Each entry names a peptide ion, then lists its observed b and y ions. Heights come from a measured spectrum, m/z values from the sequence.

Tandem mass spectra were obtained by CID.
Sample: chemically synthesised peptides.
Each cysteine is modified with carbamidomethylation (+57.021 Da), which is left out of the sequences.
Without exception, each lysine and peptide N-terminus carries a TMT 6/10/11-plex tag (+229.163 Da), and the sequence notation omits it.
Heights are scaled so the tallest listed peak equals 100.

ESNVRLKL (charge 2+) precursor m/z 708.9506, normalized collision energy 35
Mz=643.403 | i=100 | ann=b7 2+
Mz=529.848 | i=92 | ann=y7 2+
Mz=1058.688 | i=25 | ann=y7
Mz=602.444 | i=23 | ann=y3
Mz=659.356 | i=20 | ann=b4
Mz=359.213 | i=14 | ann=b1
Mz=489.360 | i=14 | ann=y2
Mz=560.288 | i=13 | ann=b3
Mz=815.457 | i=13 | ann=b5
Mz=486.332 | i=8 | ann=y6 2+
Mz=857.613 | i=8 | ann=y5
Mz=758.545 | i=7 | ann=y4
Mz=928.541 | i=7 | ann=b6
Mz=408.232 | i=5 | ann=b5 2+
Mz=971.656 | i=5 | ann=y6
Mz=429.310 | i=4 | ann=y5 2+
Mz=446.245 | i=4 | ann=b2
Mz=464.774 | i=4 | ann=b6 2+

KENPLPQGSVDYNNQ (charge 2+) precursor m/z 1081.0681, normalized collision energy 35
Mz=1040.651 | i=100 | ann=b5
Mz=1121.486 | i=46 | ann=y10
Mz=812.459 | i=42 | ann=b11 2+
Mz=1008.034 | i=35 | ann=b14 2+
Mz=830.514 | i=25 | ann=b3
Mz=951.012 | i=24 | ann=b13 2+
Mz=716.471 | i=15 | ann=b2
Mz=1265.762 | i=15 | ann=b7
Mz=893.991 | i=11 | ann=b12 2+
Mz=1331.623 | i=8 | ann=y12
Mz=1623.911 | i=7 | ann=b11
Mz=587.428 | i=6 | ann=b1
Mz=754.945 | i=6 | ann=b10 2+
Mz=927.566 | i=6 | ann=b4
Mz=1508.884 | i=6 | ann=b10
Mz=705.411 | i=4 | ann=b9 2+
Mz=1322.783 | i=4 | ann=b8
Mz=633.385 | i=3 | ann=b7 2+
Mz=896.374 | i=3 | ann=y8
Mz=1409.815 | i=3 | ann=b9
Mz=1445.666 | i=3 | ann=y13
Mz=538.226 | i=2 | ann=y4
Mz=661.895 | i=2 | ann=b8 2+
Mz=1024.433 | i=2 | ann=y9
Mz=1786.974 | i=2 | ann=b12
Mz=375.162 | i=1 | ann=y3
Mz=653.253 | i=1 | ann=y5
Mz=752.321 | i=1 | ann=y6
Mz=1137.703 | i=1 | ann=b6
Mz=1234.570 | i=1 | ann=y11

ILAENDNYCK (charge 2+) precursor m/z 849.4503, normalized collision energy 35
Mz=813.413 | i=100 | ann=y4
Mz=885.488 | i=79 | ann=b6
Mz=1355.646 | i=59 | ann=y9
Mz=1242.562 | i=52 | ann=y8
Mz=656.418 | i=40 | ann=b4
Mz=343.254 | i=39 | ann=b1
Mz=456.338 | i=38 | ann=b2
Mz=1042.483 | i=38 | ann=y6
Mz=527.375 | i=33 | ann=b3
Mz=1171.525 | i=31 | ann=y7
Mz=536.306 | i=24 | ann=y2
Mz=770.461 | i=20 | ann=b5
Mz=376.276 | i=18 | ann=y1
Mz=699.370 | i=14 | ann=y3
Mz=928.440 | i=14 | ann=y5
Mz=1162.594 | i=14 | ann=b8
Mz=1322.625 | i=13 | ann=b9
Mz=999.531 | i=11 | ann=b7
Mz=678.327 | i=4 | ann=y9 2+

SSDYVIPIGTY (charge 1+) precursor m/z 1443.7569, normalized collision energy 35
Mz=894.477 | i=100 | ann=b6
Mz=781.393 | i=49 | ann=b5
Mz=519.261 | i=23 | ann=b3
Mz=682.325 | i=21 | ann=b4
Mz=1104.614 | i=16 | ann=b8
Mz=1262.683 | i=10 | ann=b10
Mz=991.530 | i=4 | ann=b7
Mz=1161.635 | i=4 | ann=b9
Mz=550.287 | i=2 | ann=y5
Mz=663.371 | i=1 | ann=y6